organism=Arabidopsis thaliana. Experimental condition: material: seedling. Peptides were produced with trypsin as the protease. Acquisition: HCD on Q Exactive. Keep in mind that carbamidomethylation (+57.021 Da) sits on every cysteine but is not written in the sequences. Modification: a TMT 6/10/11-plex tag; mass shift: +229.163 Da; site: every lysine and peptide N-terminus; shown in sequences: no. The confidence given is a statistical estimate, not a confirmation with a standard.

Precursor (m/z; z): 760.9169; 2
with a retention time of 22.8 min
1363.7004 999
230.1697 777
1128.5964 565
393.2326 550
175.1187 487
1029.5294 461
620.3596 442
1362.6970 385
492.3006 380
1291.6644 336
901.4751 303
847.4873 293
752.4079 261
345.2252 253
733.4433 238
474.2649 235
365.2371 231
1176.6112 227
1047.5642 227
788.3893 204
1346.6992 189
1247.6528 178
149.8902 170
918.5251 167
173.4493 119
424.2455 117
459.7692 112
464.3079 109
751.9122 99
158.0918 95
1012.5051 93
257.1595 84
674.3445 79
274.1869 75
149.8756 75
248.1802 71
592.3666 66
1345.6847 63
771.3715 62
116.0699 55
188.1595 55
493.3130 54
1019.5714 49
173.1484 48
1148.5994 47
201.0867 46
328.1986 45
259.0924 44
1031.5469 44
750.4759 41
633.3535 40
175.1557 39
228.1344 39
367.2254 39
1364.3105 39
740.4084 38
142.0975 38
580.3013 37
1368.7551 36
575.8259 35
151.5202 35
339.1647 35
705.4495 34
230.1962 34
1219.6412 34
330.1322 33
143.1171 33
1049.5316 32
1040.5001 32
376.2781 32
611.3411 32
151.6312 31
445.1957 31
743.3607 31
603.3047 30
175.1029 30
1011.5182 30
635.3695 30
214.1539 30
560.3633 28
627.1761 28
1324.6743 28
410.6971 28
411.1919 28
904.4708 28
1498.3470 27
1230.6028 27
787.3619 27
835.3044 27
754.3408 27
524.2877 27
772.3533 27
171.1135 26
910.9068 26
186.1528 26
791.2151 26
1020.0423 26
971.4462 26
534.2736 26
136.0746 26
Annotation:
175.1187 → y1 +R
274.1869 → y2 +V
345.2252 → y3 +A
474.2649 → y4 +E
603.3047 → y5 +E
674.3445 → y6 +A
788.3893 → y7 +N
901.4751 → y8 +L
1029.5294 → y9 +Q
1128.5964 → y10 +V
393.2326 → b1 +Y
492.3006 → b2 +V
620.3596 → b3 +Q
733.4433 → b4 +L
847.4873 → b5 +N
918.5251 → b6 +A
1047.5642 → b7 +E
1176.6112 → b8 +E
1247.6528 → b9 +A
1346.6992 → b10 +V
158.0918 → y1-NH3
257.1595 → y2-NH3
328.1986 → y3-NH3
1011.5182 → y9-H2O
1012.5051 → y9-NH3
365.2371 → a1
464.3079 → a2
592.3666 → a3
705.4495 → a4
1019.5714 → a7
751.9122 → precursor-H2O^2
752.4079 → precursor-NH3^2
143.1171 → int AV-CO
171.1135 → int AV
201.0867 → int AE
228.1344 → int VQ
259.0924 → int EE
136.0746 → Y immonium
230.1697 → cleaved tag
Proposed sequence: YVQLNAEEAVR - 99%
Modified residues: only the fixed ones; Chemical formula: C64[13C]4H110N17[15N]O21; Precursor mass error: -0.3 ppm; Explained intensity: 65%; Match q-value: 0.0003; Observed mass: 1519.819 Da; Order taken from the database: none